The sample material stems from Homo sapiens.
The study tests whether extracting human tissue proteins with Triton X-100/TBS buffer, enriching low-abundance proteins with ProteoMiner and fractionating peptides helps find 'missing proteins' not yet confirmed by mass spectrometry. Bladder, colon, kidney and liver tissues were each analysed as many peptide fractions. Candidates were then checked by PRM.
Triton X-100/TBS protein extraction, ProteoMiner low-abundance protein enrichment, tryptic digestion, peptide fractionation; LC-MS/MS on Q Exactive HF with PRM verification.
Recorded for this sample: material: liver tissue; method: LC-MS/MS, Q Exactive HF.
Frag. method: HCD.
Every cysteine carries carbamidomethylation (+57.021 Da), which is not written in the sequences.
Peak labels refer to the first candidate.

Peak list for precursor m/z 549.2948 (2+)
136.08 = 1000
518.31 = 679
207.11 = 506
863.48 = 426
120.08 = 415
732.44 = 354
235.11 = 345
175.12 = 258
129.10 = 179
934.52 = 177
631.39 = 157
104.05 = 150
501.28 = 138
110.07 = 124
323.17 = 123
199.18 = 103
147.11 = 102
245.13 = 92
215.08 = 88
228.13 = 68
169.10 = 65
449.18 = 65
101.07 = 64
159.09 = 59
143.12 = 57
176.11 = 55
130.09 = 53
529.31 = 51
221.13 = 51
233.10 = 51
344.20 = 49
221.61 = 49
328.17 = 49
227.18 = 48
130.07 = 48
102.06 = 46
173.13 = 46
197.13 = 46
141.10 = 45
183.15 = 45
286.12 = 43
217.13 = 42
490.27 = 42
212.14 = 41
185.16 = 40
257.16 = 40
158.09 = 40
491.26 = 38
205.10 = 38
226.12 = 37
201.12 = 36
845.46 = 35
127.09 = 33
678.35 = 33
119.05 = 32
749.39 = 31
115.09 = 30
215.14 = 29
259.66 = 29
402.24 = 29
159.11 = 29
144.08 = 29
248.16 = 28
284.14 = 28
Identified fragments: 175.12 y1 +R, 518.31 y4 +PFV, 259.66 y4^2, 631.39 y5 +I, 732.44 y6 +T, 863.48 y7 +M, 934.52 y8 +A, 235.11 b2 +YA, 158.09 y1-NH3, 257.16 y2-NH3, 501.28 y4-NH3, 845.46 y7-H2O, 449.18 b4-H2O, 207.11 a2, 197.13 internal-TI-H2O, 205.10 internal-MT-CO, 215.08 internal-MT-H2O, 215.14 internal-TI, 217.13 internal-PF-CO, 233.10 internal-MT, 245.13 internal-PF, 344.20 internal-PFV, 104.05 imm. M, 120.08 imm. F, 136.08 imm. Y
Candidate: YAMTIPFVR (firm)
Mods: none
Precursor error: +1.0 ppm
Bond coverage: 6 of 8
Observed mass: 1096.575 Da
Residues whose order the peaks leave open: P6-V8